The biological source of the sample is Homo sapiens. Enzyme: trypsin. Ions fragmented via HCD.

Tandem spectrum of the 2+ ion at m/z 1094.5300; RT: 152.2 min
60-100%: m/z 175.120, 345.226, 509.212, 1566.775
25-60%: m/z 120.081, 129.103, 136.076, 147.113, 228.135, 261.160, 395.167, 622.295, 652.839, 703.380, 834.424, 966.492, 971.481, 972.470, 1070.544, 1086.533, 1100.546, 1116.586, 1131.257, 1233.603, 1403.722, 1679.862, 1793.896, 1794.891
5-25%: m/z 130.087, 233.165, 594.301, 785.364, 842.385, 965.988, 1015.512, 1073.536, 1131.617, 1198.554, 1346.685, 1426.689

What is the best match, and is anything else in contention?
(carb)-DVHNIYGLYVHMATADGLR (99%)

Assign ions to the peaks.
136.08 [imm. Y], 175.12 [y1+], 228.14 [int. NI], 345.23 [y3+], 395.17 [b3+], 509.21 [b4+], 594.30 [a5+], 622.30 [b5+], 703.38 [y7+], 785.36 [b6+], 834.42 [y8+], 842.39 [b7+], 965.99 [y17++], 966.49 [y17++ iso1], 971.48 [y9+], 1015.51 [y18++], 1070.54 [y10+], 1233.60 [y11+], 1346.69 [y12+], 1403.72 [y13+], 1566.78 [y14+], 1679.86 [y15+], 1793.90 [y16+], 1794.89 [y16+ iso1]

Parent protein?
Neutral alpha-glucosidase AB (GANAB, Q14697), residues 570 to 588.

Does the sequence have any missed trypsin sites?
None were missed.

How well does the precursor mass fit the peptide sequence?
Against the calculated m/z of 1094.5338, the error is -3.5 ppm.

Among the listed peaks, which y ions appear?
y1, y3, y7, y8, y9, y10, y11, y12, y13, y14, y15, y16, y17 and y18.